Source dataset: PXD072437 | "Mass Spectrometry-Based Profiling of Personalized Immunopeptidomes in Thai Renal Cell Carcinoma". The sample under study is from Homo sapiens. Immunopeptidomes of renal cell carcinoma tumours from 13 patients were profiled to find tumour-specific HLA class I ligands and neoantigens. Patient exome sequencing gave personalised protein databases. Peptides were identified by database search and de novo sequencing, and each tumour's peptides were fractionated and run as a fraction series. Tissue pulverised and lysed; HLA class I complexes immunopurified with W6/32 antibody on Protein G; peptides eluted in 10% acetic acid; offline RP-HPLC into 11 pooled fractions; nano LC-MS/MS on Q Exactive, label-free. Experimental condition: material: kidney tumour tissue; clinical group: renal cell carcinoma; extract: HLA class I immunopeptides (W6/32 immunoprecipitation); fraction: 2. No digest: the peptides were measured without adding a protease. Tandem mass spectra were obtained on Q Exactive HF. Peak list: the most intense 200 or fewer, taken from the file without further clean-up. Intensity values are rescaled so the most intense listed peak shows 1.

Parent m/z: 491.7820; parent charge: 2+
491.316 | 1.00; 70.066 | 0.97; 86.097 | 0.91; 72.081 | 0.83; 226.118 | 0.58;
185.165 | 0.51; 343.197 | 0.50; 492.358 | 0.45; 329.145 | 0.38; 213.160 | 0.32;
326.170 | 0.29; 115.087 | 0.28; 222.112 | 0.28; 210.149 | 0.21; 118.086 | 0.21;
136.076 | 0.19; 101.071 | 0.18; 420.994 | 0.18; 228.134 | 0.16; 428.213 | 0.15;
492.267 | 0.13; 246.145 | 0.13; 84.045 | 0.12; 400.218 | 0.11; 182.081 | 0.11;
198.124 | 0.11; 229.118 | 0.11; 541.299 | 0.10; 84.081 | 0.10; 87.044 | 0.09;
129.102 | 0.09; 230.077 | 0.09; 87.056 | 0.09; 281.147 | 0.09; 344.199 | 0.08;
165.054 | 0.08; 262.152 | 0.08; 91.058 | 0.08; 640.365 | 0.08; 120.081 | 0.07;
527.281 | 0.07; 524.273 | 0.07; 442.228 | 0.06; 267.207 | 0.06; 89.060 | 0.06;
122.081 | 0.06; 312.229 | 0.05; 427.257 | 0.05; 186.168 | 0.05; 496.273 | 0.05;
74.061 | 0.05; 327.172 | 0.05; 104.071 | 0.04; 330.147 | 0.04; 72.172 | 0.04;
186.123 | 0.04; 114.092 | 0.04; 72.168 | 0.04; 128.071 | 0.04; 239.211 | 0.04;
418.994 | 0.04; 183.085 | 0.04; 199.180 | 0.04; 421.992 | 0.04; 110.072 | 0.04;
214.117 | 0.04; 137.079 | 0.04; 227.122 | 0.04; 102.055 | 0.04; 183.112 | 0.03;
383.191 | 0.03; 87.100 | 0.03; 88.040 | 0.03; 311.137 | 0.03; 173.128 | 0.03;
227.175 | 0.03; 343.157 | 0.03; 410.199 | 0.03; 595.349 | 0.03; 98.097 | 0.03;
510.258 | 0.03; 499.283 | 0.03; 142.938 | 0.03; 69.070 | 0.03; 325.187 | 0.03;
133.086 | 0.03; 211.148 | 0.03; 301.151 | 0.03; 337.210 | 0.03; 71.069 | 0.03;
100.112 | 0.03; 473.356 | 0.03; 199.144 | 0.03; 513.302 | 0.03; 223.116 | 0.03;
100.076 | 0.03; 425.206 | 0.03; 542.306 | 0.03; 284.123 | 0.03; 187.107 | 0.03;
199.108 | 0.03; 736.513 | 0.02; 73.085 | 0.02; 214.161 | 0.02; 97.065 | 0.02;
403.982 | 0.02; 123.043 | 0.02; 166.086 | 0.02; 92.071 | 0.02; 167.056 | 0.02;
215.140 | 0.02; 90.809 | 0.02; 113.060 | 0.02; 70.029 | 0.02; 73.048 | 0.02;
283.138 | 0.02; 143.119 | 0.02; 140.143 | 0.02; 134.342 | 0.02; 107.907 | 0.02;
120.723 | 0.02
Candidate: IVVDNVPQV
P(correct): 99%
Monoisotopic mass: 981.5495 Da | Precursor mass error: -0.0 ppm | Bonds covered: 7 of 8 | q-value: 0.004 | Taxon: Homo sapiens | Precursor neutral mass: 981.549 Da
Peak annotations: 70.066 imm P, 71.069 imm P M+1, 72.081 imm V, 84.045 imm Q-17, 86.097 imm L/I, 87.056 imm N, 87.100 imm L/I M+1, 88.040 imm D, 100.076 y1-18, 101.071 imm Q, 118.086 y1, 185.165 a2, 186.123 int NV-28, 186.168 a2 M+1, 198.124 int PQ-28, 199.144 int VV, 213.160 b2, 214.117 int NV, 214.161 b2 M+1, 226.118 int PQ, 227.122 int PQ M+1, 228.134 y2-18, 229.118 y2-17, 230.077 int DN, 246.145 y2, 312.229 b3, 325.187 y3-18, 326.170 y3-17, 327.172 y3-17 M+1, 329.145 int VDN, 330.147 int VDN M+1, 343.197 y3, 344.199 y3 M+1, 427.257 b4, 428.213 int VVDN, 513.302 a5, 524.273 b5-17, 541.299 b5, 542.306 b5 M+1, 640.365 b6